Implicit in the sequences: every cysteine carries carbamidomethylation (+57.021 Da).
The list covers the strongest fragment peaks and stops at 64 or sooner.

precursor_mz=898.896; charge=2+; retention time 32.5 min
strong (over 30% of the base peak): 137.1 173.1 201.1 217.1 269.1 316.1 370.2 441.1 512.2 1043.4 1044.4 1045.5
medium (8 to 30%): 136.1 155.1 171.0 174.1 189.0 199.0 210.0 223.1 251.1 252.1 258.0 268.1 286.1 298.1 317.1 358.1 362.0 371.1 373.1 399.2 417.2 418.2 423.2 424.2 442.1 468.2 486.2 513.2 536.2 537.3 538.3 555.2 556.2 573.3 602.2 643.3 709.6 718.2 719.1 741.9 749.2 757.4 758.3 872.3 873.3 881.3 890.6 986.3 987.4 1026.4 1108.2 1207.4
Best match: SLDTSSYGNDNMAATNK[Label:13C(6)15N(2)] 99%
Formula: C65[13C]6H113N19[15N]2O31S | Calculated mass: 1795.7774 Da | Organism: Saccharomyces cerevisiae | Precursor neutral mass: 1795.777 Da | Residues the ladder does not order: S1-L2, S5-Y7
Peaks accounted for: 136.1: immonium Y | 137.1: y1-H2O | 155.1: y1 | 173.1: a2 | 201.1: b2 | 251.1: y2-H2O | 252.1: y2-NH3 | 269.1: y2 | 298.1: b3-H2O | 316.1: b3 | 370.2: y3 | 371.1: y3+i | 399.2: b4-H2O | 417.2: b4 | 418.2: b4+i | 423.2: y4-H2O | 441.1: y4 | 442.1: y4+i | 486.2: b5-H2O | 512.2: y5 | 513.2: y5+i | 573.3: b6-H2O | 643.3: y6 | 757.4: y7 | 758.3: y7+i | 872.3: y8 | 873.3: y8+i | 986.3: y9 | 1026.4: y10-NH3 | 1043.4: y10 | 1044.4: y10+i

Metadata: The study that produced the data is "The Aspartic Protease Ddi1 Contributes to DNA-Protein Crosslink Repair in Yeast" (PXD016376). The biological source of the sample is Saccharomyces cerevisiae. Conditions of this sample: material: chromatin fraction. Protein cleavage by trypsin. Instrument and fragmentation method: Orbitrap Fusion, HCD. The fragment scans are low resolution (about ±0.5 m/z).